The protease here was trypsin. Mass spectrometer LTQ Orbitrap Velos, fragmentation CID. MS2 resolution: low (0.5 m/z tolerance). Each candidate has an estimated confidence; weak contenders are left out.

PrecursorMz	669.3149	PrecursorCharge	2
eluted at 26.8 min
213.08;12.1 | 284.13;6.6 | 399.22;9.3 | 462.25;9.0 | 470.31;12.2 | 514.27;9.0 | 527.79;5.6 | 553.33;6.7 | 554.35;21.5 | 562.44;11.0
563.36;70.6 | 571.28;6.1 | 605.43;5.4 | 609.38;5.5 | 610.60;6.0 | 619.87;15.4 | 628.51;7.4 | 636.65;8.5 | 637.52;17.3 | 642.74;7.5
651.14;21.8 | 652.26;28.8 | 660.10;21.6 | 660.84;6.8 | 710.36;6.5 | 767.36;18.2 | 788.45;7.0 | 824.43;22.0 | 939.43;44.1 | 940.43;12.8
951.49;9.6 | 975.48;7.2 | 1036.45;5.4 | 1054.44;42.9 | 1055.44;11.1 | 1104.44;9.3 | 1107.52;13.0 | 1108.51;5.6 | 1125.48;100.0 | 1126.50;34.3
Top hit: VIADN[Deamidated]GGTM[Oxidation]VESK (0.99)
Mods: deamidation on N5 and oxidation on M9; Formula: C54H92N14O23S; Monoisotopic mass: 1336.6180 Da; Bond coverage: 11 of 12; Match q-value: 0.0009; Precursor neutral mass: 1336.615 Da; Residues whose order the peaks leave open: S12-K13
Interpreted peaks:
462.25	y4
609.38	y5
710.36	y6
767.36	y7
824.43	y8
939.43	y9
470.31	y9++
1054.44	y10
527.79	y10++
1125.48	y11
563.36	y11++
619.87	y12++
213.08	b2
284.13	b3
399.22	b4
514.27	b5
571.28	b6
975.48	b10
1104.44	b11
1036.45	y10-H2O
1107.52	y11-H2O
553.33	b6-H2O
554.35	b6-NH3 or y11-H2O++
660.10	parent-H2O++
940.43	y9 isotope
1055.44	y10 isotope
1126.50	y11 isotope